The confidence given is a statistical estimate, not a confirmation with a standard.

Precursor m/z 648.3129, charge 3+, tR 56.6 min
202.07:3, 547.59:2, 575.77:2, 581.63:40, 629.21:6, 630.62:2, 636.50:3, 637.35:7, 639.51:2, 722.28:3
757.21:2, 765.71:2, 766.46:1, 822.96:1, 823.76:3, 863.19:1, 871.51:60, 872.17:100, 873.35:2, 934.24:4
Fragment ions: y9²⁺ 547.59, y10²⁺ 629.21, y12²⁺ 765.71, y14²⁺ 871.51, y14³⁺ 581.63, b2 202.07
Plausible peptides:
1) SNPDSWYSYDNLVVKR, probable
Modified residues: none
Molecular formula: C87H127N23O28
Precursor mass error: -2.7 ppm
Matched intensity: 46%
Backbone bonds with an ion: 4 of 15
Order not shown by the fragments: S1-N2, P3-D4, S5-W6, S8-R16

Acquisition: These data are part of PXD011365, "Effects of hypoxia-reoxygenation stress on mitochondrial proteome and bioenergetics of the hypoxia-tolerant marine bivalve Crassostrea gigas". Derived from Magallana gigas. Conditions of this sample: material: gill mitochondria. Protein digestion was performed with trypsin. The method of fragmentation was CID. Fragment tolerance: 0.5 m/z.